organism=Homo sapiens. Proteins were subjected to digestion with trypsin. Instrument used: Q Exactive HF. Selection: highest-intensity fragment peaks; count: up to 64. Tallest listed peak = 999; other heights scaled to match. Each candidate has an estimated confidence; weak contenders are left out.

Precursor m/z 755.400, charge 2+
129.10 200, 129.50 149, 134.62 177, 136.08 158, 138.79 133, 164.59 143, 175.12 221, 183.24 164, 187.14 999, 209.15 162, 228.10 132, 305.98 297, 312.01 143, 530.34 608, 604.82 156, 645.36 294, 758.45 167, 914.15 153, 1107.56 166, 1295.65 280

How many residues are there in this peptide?
Peptide length = 14 residues.

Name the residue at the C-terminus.
Arginine, i.e. R.

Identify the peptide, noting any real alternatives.
TLSTGYEIDGGKLR, probability 99%

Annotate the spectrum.
136.08 [imm. Y] | 175.12 [y1+] | 187.14 [a2+] | 530.34 [y5+] | 604.82 [y11++] | 645.36 [y6+] | 758.45 [y7+] | 1107.56 [y10+] | 1295.65 [y12+]

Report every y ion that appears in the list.
y1, y5, y6, y7, y10, y11 and y12.